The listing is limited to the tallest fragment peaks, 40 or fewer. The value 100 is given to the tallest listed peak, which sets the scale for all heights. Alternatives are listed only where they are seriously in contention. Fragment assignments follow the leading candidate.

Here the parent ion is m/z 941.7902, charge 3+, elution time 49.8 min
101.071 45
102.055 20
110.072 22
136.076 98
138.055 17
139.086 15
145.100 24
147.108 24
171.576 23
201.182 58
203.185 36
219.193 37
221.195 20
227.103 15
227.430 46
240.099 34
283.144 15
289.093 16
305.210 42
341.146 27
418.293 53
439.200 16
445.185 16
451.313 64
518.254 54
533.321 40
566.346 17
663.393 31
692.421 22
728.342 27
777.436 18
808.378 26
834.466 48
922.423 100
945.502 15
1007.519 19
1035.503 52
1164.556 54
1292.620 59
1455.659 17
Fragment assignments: 451.313 y1 +K[iTRAQ8plex] | 566.346 y2 +D | 663.393 y3 +P | 777.436 y5 +GG | 834.466 y6 +G | 418.293 b1 +[iTRAQ8plex]-I | 533.321 b2 +D | 808.378 b4 +C[Carbamidomethyl]D | 922.423 b5 +N | 1035.503 b6 +L | 1164.556 b7 +E | 1292.620 b8 +Q | 1455.659 b9 +Y | 945.502 y7-NH3 | 445.185 int. MQQG | 101.071 Imm-Q | 102.055 Imm-E | 136.076 Imm-Y | 305.210 intact tag
Top hit: [iTRAQ8plex]-IDC[Carbamidomethyl]DNLEQYFMQQGGGPDK[iTRAQ8plex] (prob. 99%)
Chemical formula: C107[13C]14H187N31[15N]2O40S2
Theoretical neutral mass: 2822.3465 Da
Precursor mass error: +0.8 ppm
Matched intensity: 59%
Backbone bonds with an ion: 13 of 18
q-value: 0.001

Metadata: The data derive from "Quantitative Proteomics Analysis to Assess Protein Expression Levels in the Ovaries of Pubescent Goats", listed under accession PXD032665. The origin of the sample is Capra hircus. Digested with trypsin. For these measurements the instrument was Q Exactive HF.